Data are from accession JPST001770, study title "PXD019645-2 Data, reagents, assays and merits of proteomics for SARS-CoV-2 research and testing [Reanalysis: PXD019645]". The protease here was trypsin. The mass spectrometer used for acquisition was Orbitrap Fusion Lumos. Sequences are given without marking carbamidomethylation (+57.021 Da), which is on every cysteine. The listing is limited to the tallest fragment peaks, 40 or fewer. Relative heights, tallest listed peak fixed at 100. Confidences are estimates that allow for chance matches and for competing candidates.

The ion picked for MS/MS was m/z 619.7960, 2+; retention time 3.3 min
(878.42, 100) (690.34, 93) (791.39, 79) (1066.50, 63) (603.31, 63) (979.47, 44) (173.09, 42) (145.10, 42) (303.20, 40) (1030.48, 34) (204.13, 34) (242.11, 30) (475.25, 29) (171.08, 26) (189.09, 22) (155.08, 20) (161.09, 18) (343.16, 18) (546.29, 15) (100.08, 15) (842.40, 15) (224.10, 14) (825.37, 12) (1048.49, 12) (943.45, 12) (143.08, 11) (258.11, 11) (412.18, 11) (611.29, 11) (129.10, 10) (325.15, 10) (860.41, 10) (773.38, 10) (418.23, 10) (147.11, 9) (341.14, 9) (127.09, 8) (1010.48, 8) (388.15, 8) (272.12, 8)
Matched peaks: y1 +K 147.11 | y2 +G 204.13 | y3 +V 303.20 | y4 +D 418.23 | y5 +G 475.25 | y6 +A 546.29 | y7 +G 603.31 | y8 +S 690.34 | y9 +T 791.39 | y10 +S 878.42 | y11 +T 979.47 | y12 +S 1066.50 | b2 +AT 173.09 | y1-H2O 129.10 | y9-H2O 773.38 | y10-H2O 860.41 | y12-H2O 1048.49 | b2-H2O 155.08 | b3-H2O 242.11 | b4-H2O 343.16 | a2 145.10 | internal TS-CO 161.09 | internal TS-H2O 171.08 | internal TS 189.09 | internal GDV 272.12
First choice: ATSTSTSGAGDVGK
Chance of being right: 0.99
Mods: none
Formula: C48H83N15O23
Calculated monoisotopic mass: 1237.5786 Da
Precursor mass error: -0.9 ppm
Bond coverage: 12 of 13
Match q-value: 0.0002
Measured neutral mass: 1237.577 Da
Residues the ladder does not order: A1-T2